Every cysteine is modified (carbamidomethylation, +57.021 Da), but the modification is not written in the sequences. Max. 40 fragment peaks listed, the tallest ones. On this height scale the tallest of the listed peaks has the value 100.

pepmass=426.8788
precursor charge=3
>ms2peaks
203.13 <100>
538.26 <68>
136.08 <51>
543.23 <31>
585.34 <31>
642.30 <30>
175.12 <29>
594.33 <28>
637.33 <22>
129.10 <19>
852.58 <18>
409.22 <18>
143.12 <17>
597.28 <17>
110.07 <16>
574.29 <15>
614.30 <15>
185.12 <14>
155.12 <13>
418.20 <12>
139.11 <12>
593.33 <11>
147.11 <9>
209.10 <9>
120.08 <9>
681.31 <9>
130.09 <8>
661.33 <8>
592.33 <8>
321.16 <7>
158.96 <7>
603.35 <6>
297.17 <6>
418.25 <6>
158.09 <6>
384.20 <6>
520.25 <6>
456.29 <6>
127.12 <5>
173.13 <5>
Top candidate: AHGYNVVEAYR (prob. 99%)
Mods: none; Error: -0.6 ppm; Organism: Candidatus Nitrosocaldus; Residues whose order the peaks leave open: A1-H2, G3-N5, A9-Y10
Peak assignments: imm(H) 110.07, imm(Y) 136.08, y1-NH3 158.09, y1 175.12, b2 209.10, y2-NH3 321.16, y3 409.22, y4-H2O 520.25, y4 538.26, b5 543.23, a6 614.30, y5 637.33, b6 642.30

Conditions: The sample derives from Candidatus Nitrosocaldus cavascurensis. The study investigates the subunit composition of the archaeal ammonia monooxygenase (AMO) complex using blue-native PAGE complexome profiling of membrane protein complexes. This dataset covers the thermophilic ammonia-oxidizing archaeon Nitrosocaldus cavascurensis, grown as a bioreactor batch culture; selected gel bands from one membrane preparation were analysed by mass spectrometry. Recorded for this sample: material: cell membrane fraction; medium: freshwater medium with 1 mM ammonium chloride and 1 mM pyruvate; setting: bioreactor batch culture at 68 °C, pH 7.0; extract: n-dodecyl-beta-D-maltoside solubilized membrane proteins, blue-native PAGE gel bands. Digestion enzyme: trypsin. What were the spectra measured on? Q Exactive HF. Where isotope peaks gave a fragment's charge, it was converted to its singly charged m/z.